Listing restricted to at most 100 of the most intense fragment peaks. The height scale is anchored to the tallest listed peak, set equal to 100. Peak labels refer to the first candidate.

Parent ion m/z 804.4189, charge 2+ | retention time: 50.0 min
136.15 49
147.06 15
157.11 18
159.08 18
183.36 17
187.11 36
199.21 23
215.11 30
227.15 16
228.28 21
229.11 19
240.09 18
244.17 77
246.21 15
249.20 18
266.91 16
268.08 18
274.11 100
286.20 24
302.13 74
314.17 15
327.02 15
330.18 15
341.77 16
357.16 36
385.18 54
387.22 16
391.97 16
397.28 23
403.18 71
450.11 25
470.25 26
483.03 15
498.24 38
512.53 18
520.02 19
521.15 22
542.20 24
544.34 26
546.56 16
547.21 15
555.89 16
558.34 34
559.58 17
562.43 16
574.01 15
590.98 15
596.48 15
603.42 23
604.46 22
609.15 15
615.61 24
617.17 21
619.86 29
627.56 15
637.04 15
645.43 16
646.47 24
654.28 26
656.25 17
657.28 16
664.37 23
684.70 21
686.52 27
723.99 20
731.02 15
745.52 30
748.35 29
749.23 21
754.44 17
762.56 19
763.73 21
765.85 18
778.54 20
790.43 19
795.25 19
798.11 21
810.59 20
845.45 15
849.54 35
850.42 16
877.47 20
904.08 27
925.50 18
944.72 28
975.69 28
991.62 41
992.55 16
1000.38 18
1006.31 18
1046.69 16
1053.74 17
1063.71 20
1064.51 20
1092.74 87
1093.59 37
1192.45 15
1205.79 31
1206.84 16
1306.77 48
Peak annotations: 136.15: Y immonium, 147.06: y_1+, 159.08: W immonium, 227.15: y_2-NH3+, 244.17: y_2+, 274.11: a_2+, 302.13: b_2+, 385.18: b_3-H2O+, 403.18: b_3+, 498.24: b_4-H2O+, 603.42: y_10++, 664.37: y_5+, 745.52: y_6-H2O+, 845.45: b_7+, 991.62: y_8+, 992.55: y_8+ isotope, 1092.74: y_9+, 1093.59: y_9+ isotope, 1205.79: y_10+, 1206.84: y_10+ isotope, 1306.77: y_11+
Ranked matches:
1) DWTITDIVEKYPK: 0.99
Error: -0.6 ppm
Matched intensity: 35%
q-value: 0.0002
Residues the ladder does not order: D1-W2, D6-I7, E9-Y11

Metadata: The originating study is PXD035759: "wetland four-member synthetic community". Recorded for this sample: organism: Ruminiclostridium cellulolyticum + Desulfovibrio vulgaris + Methanospirillum hungatei + Methanosaeta concilii; strain: H10 + Hildenborough + JF-1 + GP6; material: cells (quad-culture cell pellet); medium: modified VM medium with 10 g/L cellulose. Proteins were digested with trypsin. The peptide ions were fragmented by HCD; the mass spectrometer was LTQ Orbitrap Elite. MS2 resolution: low (0.5 m/z tolerance).